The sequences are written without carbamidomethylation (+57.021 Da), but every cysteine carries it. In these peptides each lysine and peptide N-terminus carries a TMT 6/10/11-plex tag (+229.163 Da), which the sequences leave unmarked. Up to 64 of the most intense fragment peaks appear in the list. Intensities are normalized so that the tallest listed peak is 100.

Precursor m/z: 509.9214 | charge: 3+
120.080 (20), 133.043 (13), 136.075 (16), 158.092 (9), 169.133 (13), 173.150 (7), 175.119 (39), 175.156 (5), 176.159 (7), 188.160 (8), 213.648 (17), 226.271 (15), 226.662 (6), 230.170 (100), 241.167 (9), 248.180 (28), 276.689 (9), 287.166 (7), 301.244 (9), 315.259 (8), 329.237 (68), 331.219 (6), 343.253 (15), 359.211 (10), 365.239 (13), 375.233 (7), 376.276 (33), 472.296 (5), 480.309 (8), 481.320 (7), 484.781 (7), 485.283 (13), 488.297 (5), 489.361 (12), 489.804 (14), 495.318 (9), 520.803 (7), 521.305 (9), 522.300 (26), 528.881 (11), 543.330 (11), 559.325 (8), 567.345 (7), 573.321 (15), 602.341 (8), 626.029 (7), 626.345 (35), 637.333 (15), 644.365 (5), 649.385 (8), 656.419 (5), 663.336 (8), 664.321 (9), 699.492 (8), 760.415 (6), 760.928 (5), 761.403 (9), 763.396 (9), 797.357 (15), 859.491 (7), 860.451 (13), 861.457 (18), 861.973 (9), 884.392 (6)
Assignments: 175.119 [y1]; 375.233 [y3]; 522.300 [y4]; 637.333 [y5]; 797.357 [y6]; 884.392 [y7]; 329.237 [b1]; 573.321 [b3]; 644.365 [b4]; 158.092 [y1-NH3]; 626.345 [b4-H2O]; 301.244 [a1]; 120.080 [immonium F]; 133.043 [immonium C(cam)]; 230.170 [intact tag]
Proposed peptide: VPM(ox)ASCDFSIR 0.99
Chemical formula: C62[13C]4H107N16[15N]O20S2
Theoretical neutral mass: 1526.7424 Da
Precursor mass error: -0.0 ppm
Matched intensity: 43%
Cleavages seen: 8 of 10
Protein: Lysosomal acid glucosylceramidase (GBA1, P04062)
Taxon: Homo sapiens
Neutral mass: 1526.742 Da
Residues the ladder does not order: P2-M3, S9-I10

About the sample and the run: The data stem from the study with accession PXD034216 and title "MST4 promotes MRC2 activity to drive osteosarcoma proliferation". Sample from Homo sapiens. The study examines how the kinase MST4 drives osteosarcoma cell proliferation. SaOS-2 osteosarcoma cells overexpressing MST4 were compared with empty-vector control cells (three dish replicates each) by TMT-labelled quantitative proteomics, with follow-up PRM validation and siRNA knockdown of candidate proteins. Experimental condition: strain: SaOS-2; material: osteosarcoma cells; tmt mix: MST4 overexpression and empty vector control, three replicates each. The protease here was trypsin. For these measurements the instrument was Orbitrap Fusion and fragmentation was done by HCD.